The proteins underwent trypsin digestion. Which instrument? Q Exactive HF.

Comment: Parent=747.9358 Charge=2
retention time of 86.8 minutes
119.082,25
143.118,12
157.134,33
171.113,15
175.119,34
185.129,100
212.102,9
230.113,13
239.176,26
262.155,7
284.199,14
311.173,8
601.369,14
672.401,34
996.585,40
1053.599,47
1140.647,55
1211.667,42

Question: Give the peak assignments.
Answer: 175.119 [y1], 601.369 [y5], 672.401 [y6], 996.585 [y9], 1053.599 [y10], 1140.647 [y11], 1211.667 [y12], 185.129 [b2], 284.199 [b3], 157.134 [a2], 143.118 [internal AV-28], 171.113 [internal AV], 212.102 [internal PN]

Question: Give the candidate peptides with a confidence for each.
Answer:
* IAVASGPNLALEIAR 99%

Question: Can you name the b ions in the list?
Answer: b2 and b3.

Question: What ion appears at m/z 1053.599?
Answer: The peak at m/z 1053.599 is assigned to y10, which represents the last 10 residues (GPNLALEIAR), charge 1+.

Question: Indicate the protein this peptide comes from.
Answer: Glycerol-3-phosphate dehydrogenase [NAD(P)+] (gpsA, A0A147EY88, Microbacterium testaceum), residues 142 to 156.